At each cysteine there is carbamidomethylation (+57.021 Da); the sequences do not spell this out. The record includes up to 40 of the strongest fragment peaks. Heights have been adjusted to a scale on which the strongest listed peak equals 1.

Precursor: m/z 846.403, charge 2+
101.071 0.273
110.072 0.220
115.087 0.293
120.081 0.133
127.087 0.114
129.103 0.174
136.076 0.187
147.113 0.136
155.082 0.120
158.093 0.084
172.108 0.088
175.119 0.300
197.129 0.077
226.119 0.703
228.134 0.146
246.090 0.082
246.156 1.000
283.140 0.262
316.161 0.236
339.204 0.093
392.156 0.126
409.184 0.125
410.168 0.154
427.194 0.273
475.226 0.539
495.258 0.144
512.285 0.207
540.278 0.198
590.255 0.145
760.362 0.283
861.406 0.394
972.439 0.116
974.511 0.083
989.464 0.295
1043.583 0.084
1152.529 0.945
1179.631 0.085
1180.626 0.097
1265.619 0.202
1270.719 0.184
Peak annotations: y(1) (175.119) | y(2) (246.156) | y(5) (475.226) | y(6) (590.255) | y(8) (760.362) | y(9) (861.406) | y(11) (1152.529) | y(12) (1265.619) | b(5) (427.194) | b(6) (540.278) | b(10) (989.464) | y(1)-NH3 (158.093) | b(5)-H2O (409.184) | b(5)-NH3 (410.168) | b(10)-NH3 (972.439) | a(6) (512.285) | int(GP-CO) (127.087) | int(GP) (155.082) | int(PQ) (226.119) | int(GPQ) (283.140) | int(PQI) (339.204) | imm Q (101.071) | imm Y (136.076)
Proposed sequence: SGGPQIYQTGLDGGDAR
Certainty: 99%
Close rivals: none in contention
Formula: C70H110N22O27
Monoisotopic mass: 1690.7911 Da
Share of listed intensity explained: 75%
Cleavages seen: 9 of 16
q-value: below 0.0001
Protein's organism: Bordetella bronchiseptica
Residues the ladder does not order: S1-Q5, Y7-Q8, G13-D15

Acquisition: Species: Bordetella bronchiseptica. Sample conditions: material: cells; medium: Stainer-Scholte medium. The proteins were cleaved with trypsin. What were the spectra measured on? Q Exactive.